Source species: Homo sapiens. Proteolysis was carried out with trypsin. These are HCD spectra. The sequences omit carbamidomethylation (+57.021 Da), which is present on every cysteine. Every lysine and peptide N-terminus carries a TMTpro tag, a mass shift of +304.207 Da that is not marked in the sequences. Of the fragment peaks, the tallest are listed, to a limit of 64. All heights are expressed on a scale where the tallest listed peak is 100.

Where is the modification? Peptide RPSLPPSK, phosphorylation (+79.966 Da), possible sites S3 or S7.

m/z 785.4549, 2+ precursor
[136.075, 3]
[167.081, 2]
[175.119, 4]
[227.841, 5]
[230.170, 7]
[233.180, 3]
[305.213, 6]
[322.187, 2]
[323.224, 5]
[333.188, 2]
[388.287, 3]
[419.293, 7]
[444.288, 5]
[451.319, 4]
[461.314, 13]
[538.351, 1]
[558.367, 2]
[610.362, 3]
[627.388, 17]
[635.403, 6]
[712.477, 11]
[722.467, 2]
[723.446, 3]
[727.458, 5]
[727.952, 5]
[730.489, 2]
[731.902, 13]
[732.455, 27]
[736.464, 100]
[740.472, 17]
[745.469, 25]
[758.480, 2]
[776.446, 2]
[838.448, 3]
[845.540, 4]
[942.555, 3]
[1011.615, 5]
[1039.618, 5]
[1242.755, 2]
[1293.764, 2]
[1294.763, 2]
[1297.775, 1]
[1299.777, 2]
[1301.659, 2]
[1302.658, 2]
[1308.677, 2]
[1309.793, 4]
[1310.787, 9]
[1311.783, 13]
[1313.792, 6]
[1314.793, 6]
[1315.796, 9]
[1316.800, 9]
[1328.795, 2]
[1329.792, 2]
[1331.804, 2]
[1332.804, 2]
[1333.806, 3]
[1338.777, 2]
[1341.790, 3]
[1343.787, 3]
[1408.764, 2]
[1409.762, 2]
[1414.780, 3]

With the modification on S3 there is a fit to y3 at 635.403, y4 at 732.455 and y5 at 845.540; with it on S7 there is not. Site assignment: S3 (RPS(+79.97)LPPSK).

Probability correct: 0.99
Labelled peaks: 451.319 y1, 538.351 y2, 635.403 y3, 732.455 y4, 845.540 y5, 461.314 b1, 558.367 b2, 838.448 b4, 1011.615 y7-H3PO4, 627.388 b3-H3PO4, 740.472 b4-H3PO4, 736.464 prec-H3PO4++, 776.446 prec-H2O++, 305.213 cleaved tag